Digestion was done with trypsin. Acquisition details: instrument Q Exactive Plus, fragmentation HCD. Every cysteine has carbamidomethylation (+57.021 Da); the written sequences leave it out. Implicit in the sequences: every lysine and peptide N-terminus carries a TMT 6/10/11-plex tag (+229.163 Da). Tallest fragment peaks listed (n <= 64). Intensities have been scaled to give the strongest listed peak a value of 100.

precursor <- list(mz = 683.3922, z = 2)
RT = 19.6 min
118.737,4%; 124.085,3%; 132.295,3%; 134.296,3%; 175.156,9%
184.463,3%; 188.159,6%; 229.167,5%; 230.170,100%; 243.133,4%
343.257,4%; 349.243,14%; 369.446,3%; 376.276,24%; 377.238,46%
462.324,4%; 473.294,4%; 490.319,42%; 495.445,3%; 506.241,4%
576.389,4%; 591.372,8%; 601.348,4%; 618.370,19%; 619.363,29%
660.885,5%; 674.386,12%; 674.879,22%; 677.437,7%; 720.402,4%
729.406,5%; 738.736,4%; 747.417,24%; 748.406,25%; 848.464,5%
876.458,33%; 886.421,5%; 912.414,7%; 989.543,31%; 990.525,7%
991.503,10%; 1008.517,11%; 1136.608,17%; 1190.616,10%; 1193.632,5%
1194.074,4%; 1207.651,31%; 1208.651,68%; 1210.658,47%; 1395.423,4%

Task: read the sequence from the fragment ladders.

With a charge of 2+, the precursor at m/z 683.3922 amounts to 1364.770 Da as a neutral molecule.

We read the b series from the N-terminus, starting from a proton (1.007):
b1 377.238: +376.231 = F with the terminal +229.16
b2 490.319: +113.081 = L/I
b3 619.363: +129.044 = E
b4 747.417: +128.054 = Q
b5 876.458: +129.041 = E
The gap from the last b ion to the whole peptide (MH+, less water) is 471.31, which corresponds to a gap, perhaps K(+229.16) + N

These singly charged ions give only part of the sequence: FLEQE<gap 471.31>. Any L could be I.

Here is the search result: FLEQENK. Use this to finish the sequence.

471.31 Da is NK(tmt), whose residues add up to 471.301.
Peptide mass: 1364.771 Da (calculated).

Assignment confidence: fairly high, 90%
Next best: FLENEQK (very low, 5%)
Peak labels (top candidate):
230.170: cleaved tag
243.133: internal LE
349.243: a1
376.276: y1
377.238: b1
462.324: a2
473.294: y2-NH3
490.319: b2
591.372: a3
601.348: b3-H2O
619.363: b3
674.386: precursor-H2O++
674.879: precursor-NH3++
729.406: b4-H2O
747.417: b4
848.464: a5
876.458: b5
989.543: y6
990.525: b6